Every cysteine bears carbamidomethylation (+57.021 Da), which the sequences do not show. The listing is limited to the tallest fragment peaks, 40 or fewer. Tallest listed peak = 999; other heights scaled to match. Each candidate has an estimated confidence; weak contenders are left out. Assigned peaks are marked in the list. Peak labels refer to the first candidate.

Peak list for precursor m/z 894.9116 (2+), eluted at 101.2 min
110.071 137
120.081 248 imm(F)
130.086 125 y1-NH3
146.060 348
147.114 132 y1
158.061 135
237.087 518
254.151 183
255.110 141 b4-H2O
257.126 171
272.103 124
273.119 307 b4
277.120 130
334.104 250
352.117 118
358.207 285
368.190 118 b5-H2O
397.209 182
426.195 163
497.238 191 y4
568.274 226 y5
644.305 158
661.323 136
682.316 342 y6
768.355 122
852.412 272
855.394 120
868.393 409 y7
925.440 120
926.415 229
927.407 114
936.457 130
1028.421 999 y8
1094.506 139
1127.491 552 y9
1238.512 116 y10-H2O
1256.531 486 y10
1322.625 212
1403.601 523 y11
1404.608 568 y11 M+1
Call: GTGGIFEVCWNARGDK with a sodium ion in place of a proton (+21.982 Da) (unlocalised)
Probability correct: 90%
Protein: F-box-like/WD repeat-containing protein TBL1X (Tbl1x, Q9QXE7)
Organism: Mus musculus
Neutral mass: 1787.809 Da

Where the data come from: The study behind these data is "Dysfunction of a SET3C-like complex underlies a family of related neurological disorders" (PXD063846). Organism: Mus musculus. Sample conditions: strain: Flp-In T-REx 293; material: cells; genotype: TBLR1 knockout; treatment: bait: wild-type TBLR1-mCherry. The protease used was trypsin. MS/MS fragmentation: HCD.